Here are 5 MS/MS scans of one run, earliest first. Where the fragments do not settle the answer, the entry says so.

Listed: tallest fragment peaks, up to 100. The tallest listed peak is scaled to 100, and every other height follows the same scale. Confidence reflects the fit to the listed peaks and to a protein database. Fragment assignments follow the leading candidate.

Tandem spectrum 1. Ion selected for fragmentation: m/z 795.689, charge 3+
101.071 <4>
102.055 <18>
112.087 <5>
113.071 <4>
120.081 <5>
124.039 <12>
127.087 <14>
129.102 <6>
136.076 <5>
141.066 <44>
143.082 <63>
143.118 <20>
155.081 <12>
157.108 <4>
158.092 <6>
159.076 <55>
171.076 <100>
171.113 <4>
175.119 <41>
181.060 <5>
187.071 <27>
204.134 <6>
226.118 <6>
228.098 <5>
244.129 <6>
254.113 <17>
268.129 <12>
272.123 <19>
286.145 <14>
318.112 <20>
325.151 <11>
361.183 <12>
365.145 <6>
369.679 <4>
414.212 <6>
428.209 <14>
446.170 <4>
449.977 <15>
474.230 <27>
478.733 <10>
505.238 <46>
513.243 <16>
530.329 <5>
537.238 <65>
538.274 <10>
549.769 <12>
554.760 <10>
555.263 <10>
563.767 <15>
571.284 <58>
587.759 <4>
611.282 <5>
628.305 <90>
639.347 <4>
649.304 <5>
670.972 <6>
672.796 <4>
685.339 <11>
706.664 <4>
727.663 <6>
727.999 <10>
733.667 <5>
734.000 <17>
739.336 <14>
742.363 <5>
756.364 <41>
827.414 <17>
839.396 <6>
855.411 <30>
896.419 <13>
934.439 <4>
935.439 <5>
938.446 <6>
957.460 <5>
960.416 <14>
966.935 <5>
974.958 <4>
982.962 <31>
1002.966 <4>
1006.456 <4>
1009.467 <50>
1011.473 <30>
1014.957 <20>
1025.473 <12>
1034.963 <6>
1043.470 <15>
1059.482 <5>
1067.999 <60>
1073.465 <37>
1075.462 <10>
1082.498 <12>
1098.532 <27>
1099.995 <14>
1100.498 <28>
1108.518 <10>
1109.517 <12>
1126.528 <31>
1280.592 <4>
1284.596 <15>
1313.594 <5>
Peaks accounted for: y1 = 175.12, y3 = 361.18, y4 = 474.23, y5 = 571.28, y5++ = 286.15, y6 = 628.31, y7 = 756.36, y9 = 960.42, y10 = 1073.47, y10++ = 537.24, y11++ = 587.76, y13++ = 672.80, y20++ = 1014.96, y21++ = 1043.47, y22++ = 1100.00, y22+++ = 733.67, b2 = 187.07, y1-H2O = 157.11, y1-NH3 = 158.09, y6-NH3 = 611.28, y7-NH3 = 739.34, y7-H2O++ = 369.68, y8-CH4SO = 839.40, y9-CH4SO = 896.42, y10-CH4SO = 1009.47, y10-CH4SO++ = 505.24, y13-CH4SO = 1280.59, y20-CH4SO++ = 982.96, y20-NH3++ = 1006.46, y21-CH4SO++ = 1011.47, y21-NH3++ = 1034.96, y22-CH4SO++ = 1068.00, a2 = 159.08, a3 = 272.12, GP[+15.9949]G internal = 228.10, GPP[+15.9949] internal = 268.13, P[+15.9949]GM[+15.9949] internal = 318.11, GPP[+15.9949]G internal = 325.15, P[+15.9949]GM[+15.9949]Q internal = 446.17, P[+15.9949]GGRPG internal = 538.27, imm Q = 101.07, imm E = 102.06, imm R-NH3 = 112.09, imm F = 120.08, y22++ M+1 = 1100.50
Ranking:
1. GEP[+15.9949]GP[+15.9949]GGRPGFP[+15.9949]GTP[+15.9949]GM[+15.9949]QGPP[+15.9949]GER (35%)
2. GEP[+15.9949]GPGGRP[+15.9949]GFP[+15.9949]GTP[+15.9949]GM[+15.9949]QGPP[+15.9949]GER (35%)
Positional isomers that this scan does not fully resolve.
Precursor neutral mass: 2384.045 Da

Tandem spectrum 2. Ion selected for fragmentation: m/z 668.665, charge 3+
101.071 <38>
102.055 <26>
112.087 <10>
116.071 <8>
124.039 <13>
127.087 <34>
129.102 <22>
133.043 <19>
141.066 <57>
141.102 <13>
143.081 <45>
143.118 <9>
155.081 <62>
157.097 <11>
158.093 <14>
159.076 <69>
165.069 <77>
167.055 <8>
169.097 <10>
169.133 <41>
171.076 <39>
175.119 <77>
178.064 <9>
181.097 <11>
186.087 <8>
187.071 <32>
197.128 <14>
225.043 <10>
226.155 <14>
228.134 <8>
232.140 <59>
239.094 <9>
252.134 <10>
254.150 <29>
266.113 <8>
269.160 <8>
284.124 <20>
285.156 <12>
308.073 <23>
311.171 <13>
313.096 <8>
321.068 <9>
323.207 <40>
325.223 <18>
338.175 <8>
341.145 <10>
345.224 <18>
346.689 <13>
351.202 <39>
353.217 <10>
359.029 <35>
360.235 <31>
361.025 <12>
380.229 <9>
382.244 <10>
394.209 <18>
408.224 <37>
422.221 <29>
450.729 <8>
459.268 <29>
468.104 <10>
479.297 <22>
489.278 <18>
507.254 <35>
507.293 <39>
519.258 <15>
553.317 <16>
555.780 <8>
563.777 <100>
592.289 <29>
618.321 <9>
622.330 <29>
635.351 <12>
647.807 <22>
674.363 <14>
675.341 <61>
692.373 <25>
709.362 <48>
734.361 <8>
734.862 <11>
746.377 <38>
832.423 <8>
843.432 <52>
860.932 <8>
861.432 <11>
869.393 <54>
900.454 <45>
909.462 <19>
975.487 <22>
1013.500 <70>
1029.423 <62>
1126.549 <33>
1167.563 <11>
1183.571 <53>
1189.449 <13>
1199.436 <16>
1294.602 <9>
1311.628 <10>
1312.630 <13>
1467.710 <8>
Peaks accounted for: y1 = 175.12, y3 = 360.24, y4 = 489.28, y5 = 618.32, y6 = 675.34, y6++ = 338.18, y7 = 746.38, y8 = 843.43, y8++ = 422.22, y9 = 900.45, y9++ = 450.73, y10 = 1013.50, y10++ = 507.25, y11 = 1126.55, y11++ = 563.78, y12 = 1183.57, y12++ = 592.29, y13 = 1311.63, y15 = 1467.71, y15++ = 734.36, y17++ = 832.42, y18++ = 860.93, y19++ = 909.46, b2 = 187.07, b3 = 284.12, b4 = 341.15, y1-NH3 = 158.09, y13-NH3 = 1294.60, y13-NH3++ = 647.81, b3-H2O = 266.11, b6-H2O = 519.26, a2 = 159.08, PGP internal = 252.13, GPV internal = 254.15, GVQ internal = 285.16, GPVG internal = 311.17, PGPV internal = 351.20, PVGV internal = 353.22, PGPVG internal = 408.22, PGPVGV internal = 507.29, imm Q = 101.07, imm E = 102.06, imm R-NH3 = 112.09, y15++ M+1 = 734.86, y18++ M+1 = 861.43, y13 M+1 = 1312.63
Ranking:
1. GEPGPVGVQGP[+15.9949]P[+15.9949]GPAGEEGKR (90%)
Protein match: Collagen alpha-1(I) chain (COL1A1, P02452)
Organism: Homo sapiens
Precursor neutral mass: 2002.973 Da

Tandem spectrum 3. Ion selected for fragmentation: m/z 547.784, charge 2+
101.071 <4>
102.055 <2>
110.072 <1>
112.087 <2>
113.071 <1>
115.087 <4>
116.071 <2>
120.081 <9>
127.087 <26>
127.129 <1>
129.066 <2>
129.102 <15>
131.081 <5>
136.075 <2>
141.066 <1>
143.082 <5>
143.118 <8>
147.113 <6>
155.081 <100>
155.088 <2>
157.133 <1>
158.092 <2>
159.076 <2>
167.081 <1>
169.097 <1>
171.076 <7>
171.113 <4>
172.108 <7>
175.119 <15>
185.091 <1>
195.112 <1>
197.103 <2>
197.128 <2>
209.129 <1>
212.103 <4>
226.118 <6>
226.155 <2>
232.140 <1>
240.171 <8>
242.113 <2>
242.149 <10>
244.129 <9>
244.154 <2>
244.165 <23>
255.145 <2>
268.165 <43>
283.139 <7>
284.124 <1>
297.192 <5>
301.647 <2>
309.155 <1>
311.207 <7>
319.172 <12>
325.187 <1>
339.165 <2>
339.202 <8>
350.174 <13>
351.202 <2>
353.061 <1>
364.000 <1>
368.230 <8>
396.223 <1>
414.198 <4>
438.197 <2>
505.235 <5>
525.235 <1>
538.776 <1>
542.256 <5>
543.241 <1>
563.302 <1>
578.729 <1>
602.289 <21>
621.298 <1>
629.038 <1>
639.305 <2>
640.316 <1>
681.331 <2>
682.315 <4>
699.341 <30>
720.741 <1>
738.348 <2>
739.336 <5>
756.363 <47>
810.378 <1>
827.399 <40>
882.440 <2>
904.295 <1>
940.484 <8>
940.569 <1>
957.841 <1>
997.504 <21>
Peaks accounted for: y1 = 175.12, y2 = 232.14, y3 = 319.17, y5 = 505.24, y6 = 602.29, y6++ = 301.65, y7 = 699.34, y7++ = 350.17, y8 = 756.36, y9 = 827.40, y10 = 940.48, y11 = 997.50, b2 = 155.08, b3 = 268.17, b4 = 339.20, b5 = 396.22, y1-NH3 = 158.09, y7-H2O = 681.33, y7-NH3 = 682.32, y8-H2O = 738.35, y8-NH3 = 739.34, y9-NH3 = 810.38, a2 = 127.09, a3 = 240.17, a4 = 311.21, a5 = 368.23, parent-H2O++ = 538.78, AG-CO internal = 101.07, AG internal = 129.07, GL-CO internal = 143.12, GL internal = 171.11, PP internal = 195.11, AGP internal = 226.12, GLA internal = 242.15, PGE internal = 284.12, GPPG internal = 309.16, imm E = 102.06, imm R-NH3 = 112.09
Ranking:
1. PGLAGPPGESGR (99%)
Protein match: Collagen alpha-1(I) chain (COL1A1, P02452)
Organism: Homo sapiens
Precursor neutral mass: 1093.553 Da
Cleavage: one end was not made by the enzyme

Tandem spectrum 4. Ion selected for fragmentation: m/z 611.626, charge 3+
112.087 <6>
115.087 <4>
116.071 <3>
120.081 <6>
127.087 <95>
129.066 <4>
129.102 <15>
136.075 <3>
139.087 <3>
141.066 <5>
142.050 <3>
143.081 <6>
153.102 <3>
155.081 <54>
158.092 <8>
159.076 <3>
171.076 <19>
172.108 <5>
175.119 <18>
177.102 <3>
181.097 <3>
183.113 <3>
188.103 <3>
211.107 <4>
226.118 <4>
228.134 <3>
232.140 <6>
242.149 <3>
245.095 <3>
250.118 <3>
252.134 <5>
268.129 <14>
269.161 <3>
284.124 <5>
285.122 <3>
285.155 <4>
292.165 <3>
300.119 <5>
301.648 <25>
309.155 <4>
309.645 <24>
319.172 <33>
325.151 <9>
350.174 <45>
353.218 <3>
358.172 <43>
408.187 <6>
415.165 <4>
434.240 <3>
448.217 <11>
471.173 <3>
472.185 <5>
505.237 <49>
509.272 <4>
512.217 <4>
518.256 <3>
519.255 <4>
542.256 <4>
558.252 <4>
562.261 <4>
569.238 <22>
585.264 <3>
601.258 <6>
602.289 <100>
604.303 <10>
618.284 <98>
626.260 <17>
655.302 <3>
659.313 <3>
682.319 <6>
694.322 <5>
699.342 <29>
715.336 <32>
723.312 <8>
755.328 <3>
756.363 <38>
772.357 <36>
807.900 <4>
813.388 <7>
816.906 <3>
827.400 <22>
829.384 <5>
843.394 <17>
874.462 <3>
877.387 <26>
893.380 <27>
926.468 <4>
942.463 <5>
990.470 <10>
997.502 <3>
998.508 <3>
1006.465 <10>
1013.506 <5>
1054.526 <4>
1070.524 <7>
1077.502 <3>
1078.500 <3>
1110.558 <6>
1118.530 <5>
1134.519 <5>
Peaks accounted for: y1 = 175.12, y2 = 232.14, y3 = 319.17, y4 = 448.22, y5 = 505.24, y6 = 602.29, y6++ = 301.65, y7 = 699.34, y7++ = 350.17, y8 = 756.36, y9 = 827.40, y11 = 997.50, y12 = 1110.56, y13++ = 604.30, b2 = 155.08, b3 = 268.13, b4 = 325.15, b6 = 569.24, b7 = 626.26, b8 = 723.31, b10 = 893.38, b11 = 1006.47, b12 = 1077.50, b13 = 1134.52, y1-NH3 = 158.09, y6-NH3 = 585.26, y7-NH3 = 682.32, b3-H2O = 250.12, b7-CH4SO = 562.26, b8-CH4SO = 659.31, b9-CH4SO = 772.36, b10-CH4SO = 829.38, b11-CH4SO = 942.46, b12-CH4SO = 1013.51, b13-CH4SO = 1070.52, a2 = 127.09, AG internal = 129.07, P[+15.9949]G-CO internal = 143.08, P[+15.9949]G internal = 171.08, PP[+15.9949]-CO internal = 183.11, PP[+15.9949] internal = 211.11, AGP internal = 226.12, GLA internal = 242.15, PM[+15.9949] internal = 245.10, GPP internal = 252.13, PGE internal = 284.12, GPPG internal = 309.16, P[+15.9949]GPM[+15.9949] internal = 415.17, P[+15.9949]GPM[+15.9949]G internal = 472.19, PP[+15.9949]GLAG internal = 509.27, PP[+15.9949]GPM[+15.9949] internal = 512.22, imm R-NH3 = 112.09, y11 M+1 = 998.51, b12 M+1 = 1078.50
Ranking:
1. GPP[+15.9949]GPM[+15.9949]GPP[+15.9949]GLAGPPGESGR (25%)
2. GPP[+15.9949]GP[+15.9949]MGPP[+15.9949]GLAGPPGESGR (15%)
3. GPP[+15.9949]GPM[+15.9949]GPPGLAGPP[+15.9949]GESGR (15%)
4. GPP[+15.9949]GP[+15.9949]MGPPGLAGPP[+15.9949]GESGR (10%)
Positional isomers that this scan does not fully resolve.
Precursor neutral mass: 1831.856 Da

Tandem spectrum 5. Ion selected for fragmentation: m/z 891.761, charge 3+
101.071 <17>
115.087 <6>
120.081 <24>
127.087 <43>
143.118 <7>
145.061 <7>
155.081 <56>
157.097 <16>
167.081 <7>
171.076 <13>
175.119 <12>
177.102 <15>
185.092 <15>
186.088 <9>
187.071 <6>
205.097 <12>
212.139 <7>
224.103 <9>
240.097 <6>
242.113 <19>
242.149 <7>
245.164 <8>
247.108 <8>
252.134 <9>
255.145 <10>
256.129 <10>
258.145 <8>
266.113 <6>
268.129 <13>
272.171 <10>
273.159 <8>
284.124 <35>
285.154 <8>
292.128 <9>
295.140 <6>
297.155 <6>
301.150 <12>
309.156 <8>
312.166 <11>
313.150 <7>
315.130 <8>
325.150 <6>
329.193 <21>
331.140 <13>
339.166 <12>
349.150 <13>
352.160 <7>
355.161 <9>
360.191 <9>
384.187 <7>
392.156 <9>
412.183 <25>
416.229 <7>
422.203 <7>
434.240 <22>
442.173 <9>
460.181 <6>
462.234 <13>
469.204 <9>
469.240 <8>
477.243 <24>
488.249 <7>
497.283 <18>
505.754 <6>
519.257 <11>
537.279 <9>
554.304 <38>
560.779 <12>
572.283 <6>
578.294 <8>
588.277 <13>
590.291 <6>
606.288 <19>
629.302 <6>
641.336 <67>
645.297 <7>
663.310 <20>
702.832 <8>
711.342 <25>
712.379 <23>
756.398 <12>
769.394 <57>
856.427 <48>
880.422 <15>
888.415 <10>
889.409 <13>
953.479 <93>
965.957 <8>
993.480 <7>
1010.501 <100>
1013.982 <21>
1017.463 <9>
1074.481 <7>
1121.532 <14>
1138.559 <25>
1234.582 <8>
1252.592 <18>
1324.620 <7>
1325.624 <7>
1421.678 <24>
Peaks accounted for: y1 = 175.12, y2 = 272.17, y3 = 329.19, y5 = 497.28, y6 = 554.30, y7 = 641.34, y8 = 712.38, y9 = 769.39, y10 = 856.43, y11 = 953.48, y11++ = 477.24, y12 = 1010.50, y12++ = 505.75, y13 = 1138.56, y15 = 1324.62, y16 = 1421.68, y16++ = 711.34, y20++ = 888.42, y23++ = 1013.98, b2 = 205.10, b3 = 292.13, b4 = 349.15, b5 = 462.23, b6 = 590.29, b14 = 1252.59, y2-NH3 = 255.15, y3-NH3 = 312.17, y6-NH3 = 537.28, y12-NH3 = 993.48, y13-NH3 = 1121.53, y13-H2O++ = 560.78, y16-NH3++ = 702.83, b4-H2O = 331.14, b6-H2O = 572.28, b7-H2O = 629.30, b14-H2O = 1234.58, a2 = 177.10, a5 = 434.24, GP-CO internal = 127.09, SG internal = 145.06, GP internal = 155.08, SP-CO internal = 157.10, SP-H2O internal = 167.08, P[+15.9949]G internal = 171.08, SP internal = 185.09, QG internal = 186.09, GE internal = 187.07, GSP-H2O internal = 224.10, GSP internal = 242.11, LQ internal = 242.15, GPP internal = 252.13, SGL internal = 258.15, PGE-H2O internal = 266.11, GPP[+15.9949] internal = 268.13, PGE internal = 284.12, GPPG internal = 309.16, PSGA internal = 313.15, GEQ internal = 315.13, GPP[+15.9949]G internal = 325.15, PP[+15.9949]GS internal = 355.16, PGEQ internal = 412.18, PGPP[+15.9949]G internal = 422.20, PGEQG internal = 469.20, PPGPP[+15.9949]G internal = 519.26, imm Q = 101.07, imm F = 120.08, y15 M+1 = 1325.62
Ranking:
1. GFSGLQGPPGPP[+15.9949]GSPGEQGPSGASGPAGPR (35%)
2. GFSGLQGPP[+15.9949]GPPGSPGEQGPSGASGPAGPR (35%)
Positional isomers that this scan does not fully resolve.
Precursor neutral mass: 2672.261 Da

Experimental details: Species: Homo sapiens. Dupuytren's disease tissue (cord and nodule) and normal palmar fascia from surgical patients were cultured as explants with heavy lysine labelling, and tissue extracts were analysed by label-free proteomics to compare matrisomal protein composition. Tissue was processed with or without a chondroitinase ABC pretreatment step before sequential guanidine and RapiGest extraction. Conditions of this sample: material: normal palmar fascia explant tissue; clinical group: normal (carpal tunnel surgery control). Protease for the digest: trypsin. Acquisition instrument: Q Exactive.